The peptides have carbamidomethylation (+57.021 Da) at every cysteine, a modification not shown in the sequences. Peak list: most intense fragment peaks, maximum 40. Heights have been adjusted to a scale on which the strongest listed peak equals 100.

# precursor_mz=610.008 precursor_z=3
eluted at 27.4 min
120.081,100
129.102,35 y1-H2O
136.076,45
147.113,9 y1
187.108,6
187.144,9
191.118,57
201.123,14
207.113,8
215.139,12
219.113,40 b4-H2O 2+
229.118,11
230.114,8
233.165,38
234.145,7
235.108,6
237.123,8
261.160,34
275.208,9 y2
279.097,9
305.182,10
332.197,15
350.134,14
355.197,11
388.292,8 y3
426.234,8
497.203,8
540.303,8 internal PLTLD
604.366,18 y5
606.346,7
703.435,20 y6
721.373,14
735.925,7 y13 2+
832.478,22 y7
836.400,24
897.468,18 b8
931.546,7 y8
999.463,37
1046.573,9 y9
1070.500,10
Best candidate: DNKPLTLDVEVTDIKK
Confidence in the match: 99%
Runners-up: none close
Chemical formula: C80H138N20O28 | Theoretical neutral mass: 1826.9989 Da | Intensity explained: 28% | Bonds covered: 9 of 15 | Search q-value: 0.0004 | Residues the ladder does not order: D1-K3, P4-L7, T12-D13

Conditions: organism=Legionella pneumophila. Cleavage enzyme: trypsin. MS/MS on Q Exactive, fragmentation by HCD.